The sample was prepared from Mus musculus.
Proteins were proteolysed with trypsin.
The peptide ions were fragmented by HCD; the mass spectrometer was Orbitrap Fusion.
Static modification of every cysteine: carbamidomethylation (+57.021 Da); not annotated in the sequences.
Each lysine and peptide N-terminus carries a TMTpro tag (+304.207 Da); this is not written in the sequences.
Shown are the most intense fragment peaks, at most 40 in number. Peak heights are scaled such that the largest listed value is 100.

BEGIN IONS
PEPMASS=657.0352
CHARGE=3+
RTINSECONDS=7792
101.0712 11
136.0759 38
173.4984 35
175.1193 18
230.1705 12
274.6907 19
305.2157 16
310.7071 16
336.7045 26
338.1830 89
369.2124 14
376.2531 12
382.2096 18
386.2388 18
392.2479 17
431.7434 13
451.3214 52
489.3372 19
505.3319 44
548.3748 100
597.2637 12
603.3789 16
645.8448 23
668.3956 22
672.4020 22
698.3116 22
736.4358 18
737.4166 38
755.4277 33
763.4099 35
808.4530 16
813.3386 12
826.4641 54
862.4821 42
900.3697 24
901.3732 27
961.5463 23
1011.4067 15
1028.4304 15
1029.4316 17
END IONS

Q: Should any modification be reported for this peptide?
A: Modifications to report: none.

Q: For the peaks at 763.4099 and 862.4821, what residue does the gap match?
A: The gap amounts to 99.0722; the matching residue is valine (V) at residue mass 99.0684.

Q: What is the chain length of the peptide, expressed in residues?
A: Residue count: 13.

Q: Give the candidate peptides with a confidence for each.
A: {"ALNCVVGSQGMPK": "99%"}

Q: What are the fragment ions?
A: 548.3748 (y2) | 451.3214 (y1) | 862.4821 (b5) | 763.4099 (b4) | 961.5463 (b6) | 274.6907 (y2²⁺) | 489.3372 (b2) | 736.4358 (y4) | 305.2157 (whole tag) | 603.3789 (b3) | 376.2531 (b1) | 101.0712 (imm(Q))

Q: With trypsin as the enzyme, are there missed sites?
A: No missed sites.

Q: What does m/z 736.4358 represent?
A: What appears at m/z 736.4358 is y4, namely the last 4 residues (GMPK), charge 1+.